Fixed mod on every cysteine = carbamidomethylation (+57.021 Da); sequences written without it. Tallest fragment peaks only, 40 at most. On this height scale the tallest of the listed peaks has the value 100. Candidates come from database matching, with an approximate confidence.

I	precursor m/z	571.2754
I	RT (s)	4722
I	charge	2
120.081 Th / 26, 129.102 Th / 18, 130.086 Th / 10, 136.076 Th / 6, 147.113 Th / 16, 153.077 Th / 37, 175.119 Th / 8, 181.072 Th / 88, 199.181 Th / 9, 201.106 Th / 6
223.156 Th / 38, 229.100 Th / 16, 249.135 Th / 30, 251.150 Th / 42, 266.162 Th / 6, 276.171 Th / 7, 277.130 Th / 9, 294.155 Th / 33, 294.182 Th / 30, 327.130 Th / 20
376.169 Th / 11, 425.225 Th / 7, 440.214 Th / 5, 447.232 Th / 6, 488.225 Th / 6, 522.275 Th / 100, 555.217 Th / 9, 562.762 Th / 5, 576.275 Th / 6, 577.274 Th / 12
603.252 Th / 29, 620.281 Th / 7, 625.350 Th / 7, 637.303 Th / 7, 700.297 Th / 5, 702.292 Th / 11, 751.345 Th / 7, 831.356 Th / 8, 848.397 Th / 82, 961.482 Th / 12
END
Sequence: [+43.0058]-HLPNDPMFK
Assignment confidence: confident
Modified residues: carbamylation on the N-terminus
Mass error: -2.1 ppm
Explained intensity: 76%
Protein match: Citrate synthase, mitochondrial (CS, O75390)
Location: 367-375
Precursor neutral mass: 1140.536 Da
Explained peaks:
m/z 120.081: F immonium
m/z 129.102: y1-18
m/z 130.086: y1-17
m/z 147.113: y1
m/z 153.077: a1
m/z 181.072: b1
m/z 201.106: int. PM-28
m/z 229.100: int. PM
m/z 266.162: a2
m/z 276.171: y2-18
m/z 294.155: b2
m/z 294.182: y2
m/z 327.130: int. PND
m/z 376.169: int. PMF
m/z 425.225: y3
m/z 440.214: int. LPND
m/z 488.225: b4-17
m/z 522.275: y4
m/z 562.762: precursor-17(2+)
m/z 603.252: b5-17
m/z 620.281: b5
m/z 637.303: y5
m/z 702.292: int. PNDPMF
m/z 751.345: y6
m/z 848.397: y7
m/z 961.482: y8

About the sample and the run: The sample under study is from Homo sapiens. The protease here was trypsin. Fragmentation type: HCD.